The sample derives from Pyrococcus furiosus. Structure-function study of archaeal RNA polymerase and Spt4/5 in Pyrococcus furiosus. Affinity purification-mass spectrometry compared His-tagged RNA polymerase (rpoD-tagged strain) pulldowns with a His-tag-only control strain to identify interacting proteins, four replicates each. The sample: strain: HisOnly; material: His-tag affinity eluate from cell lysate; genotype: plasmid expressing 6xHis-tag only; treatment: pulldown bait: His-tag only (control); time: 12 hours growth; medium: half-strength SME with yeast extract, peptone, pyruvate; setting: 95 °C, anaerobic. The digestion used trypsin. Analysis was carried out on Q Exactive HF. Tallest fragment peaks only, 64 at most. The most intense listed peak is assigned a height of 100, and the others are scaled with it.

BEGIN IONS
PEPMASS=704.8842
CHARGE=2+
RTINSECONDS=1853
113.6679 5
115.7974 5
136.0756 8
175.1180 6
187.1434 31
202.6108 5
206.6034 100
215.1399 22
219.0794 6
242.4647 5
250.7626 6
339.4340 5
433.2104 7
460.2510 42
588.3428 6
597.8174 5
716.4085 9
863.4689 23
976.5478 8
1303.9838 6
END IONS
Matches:
1) TLAM(ox)IFQKPSTR - 0.99
Calculated monoisotopic mass: 1407.7544 Da
Matched intensity: 53%
Organism: Pyrococcus furiosus
Residues whose order the peaks leave open: T1-L2, A3-M4, P9-T11
Assignments: 175.1180 = y1, 187.1434 = a2, 215.1399 = b2, 219.0794 = internal AM(ox), 433.2104 = b4, 460.2510 = y4, 588.3428 = y5, 597.8174 = y10++, 716.4085 = y6, 863.4689 = y7, 976.5478 = y8